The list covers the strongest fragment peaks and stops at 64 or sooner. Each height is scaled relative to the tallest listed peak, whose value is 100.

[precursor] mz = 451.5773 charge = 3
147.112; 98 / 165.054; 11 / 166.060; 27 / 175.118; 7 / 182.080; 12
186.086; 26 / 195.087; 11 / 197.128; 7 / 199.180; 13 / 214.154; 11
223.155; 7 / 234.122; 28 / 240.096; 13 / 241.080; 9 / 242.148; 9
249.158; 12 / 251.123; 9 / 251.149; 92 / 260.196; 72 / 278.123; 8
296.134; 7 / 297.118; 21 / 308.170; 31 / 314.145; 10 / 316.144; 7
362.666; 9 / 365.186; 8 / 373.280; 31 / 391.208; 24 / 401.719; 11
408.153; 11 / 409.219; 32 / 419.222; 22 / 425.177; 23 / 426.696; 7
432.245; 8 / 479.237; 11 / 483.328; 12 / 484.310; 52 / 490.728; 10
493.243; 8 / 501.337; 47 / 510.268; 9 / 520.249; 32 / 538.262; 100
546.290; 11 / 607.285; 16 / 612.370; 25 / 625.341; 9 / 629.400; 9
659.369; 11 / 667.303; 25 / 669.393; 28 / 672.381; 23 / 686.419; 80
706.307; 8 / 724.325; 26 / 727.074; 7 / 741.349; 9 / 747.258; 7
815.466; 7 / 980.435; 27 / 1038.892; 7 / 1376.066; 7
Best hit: IHGTEEGQQILK - confident
Mods: none
Chemical formula: C58H97N17O20
Matched intensity: 74%
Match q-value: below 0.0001
Organism: Homo sapiens
Measured neutral mass: 1351.710 Da
Stretches of unproven order: I1-H2
Interpreted peaks:
147.112; 98 y1 / 165.054; 11 ? / 166.060; 27 ? / 175.118; 7 ? / 182.080; 12 ?
186.086; 26 int GQ / 195.087; 11 int HG / 197.128; 7 ? / 199.180; 13 ? / 214.154; 11 int QI-28
223.155; 7 a2 / 234.122; 28 ? / 240.096; 13 ? / 241.080; 9 ? / 242.148; 9 int QI
249.158; 12 ? / 251.123; 9 ? / 251.149; 92 b2 / 260.196; 72 y2 / 278.123; 8 int HGT-18
296.134; 7 int HGT / 297.118; 21 ? / 308.170; 31 b3 / 314.145; 10 int GQQ / 316.144; 7 ?
362.666; 9 b7^2 / 365.186; 8 ? / 373.280; 31 y3 / 391.208; 24 b4-18 / 401.719; 11 ?
408.153; 11 ? / 409.219; 32 b4 / 419.222; 22 ? / 425.177; 23 int HGTE / 426.696; 7 b8^2
432.245; 8 ? / 479.237; 11 ? / 483.328; 12 y4-18 / 484.310; 52 y4-17 / 490.728; 10 b9^2
493.243; 8 ? / 501.337; 47 y4 / 510.268; 9 a5 / 520.249; 32 b5-18 / 538.262; 100 b5
546.290; 11 ? / 607.285; 16 ? / 612.370; 25 y5-17 / 625.341; 9 ? / 629.400; 9 y5
659.369; 11 ? / 667.303; 25 b6 / 669.393; 28 y6-17 / 672.381; 23 ? / 686.419; 80 y6
706.307; 8 b7-18 / 724.325; 26 b7 / 727.074; 7 ? / 741.349; 9 ? / 747.258; 7 ?
815.466; 7 y7 / 980.435; 27 b9 / 1038.892; 7 ? / 1376.066; 7 ?

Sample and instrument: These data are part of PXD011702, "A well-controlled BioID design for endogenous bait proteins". The origin of the sample is Homo sapiens. The study develops a BioID proximity-labelling design for endogenous p53 in which a T2A-BirA* module is knocked into the TP53 locus and a base editor converts T2A cleavage into a p53-BirA* fusion, giving isogenic control and bait populations. Endogenous-design samples are compared with forced overexpression of p53-BirA* and parental controls by label-free quantification after doxorubicin treatment, in biological triplicate. Sample details: strain: HCT116; material: cells; treatment: doxorubicin and biotin; dose: doxorubicin 1 µM; biotin 50 µM; time: 24 h; medium: McCoy's 5A with dialyzed FBS; extract: streptavidin enrichment of biotinylated proteins. Digestion of the proteins employed trypsin. The experiment used Q Exactive as its mass spectrometer. Fragment m/z values are singly charged equivalents where a charge could be assigned, and as recorded otherwise.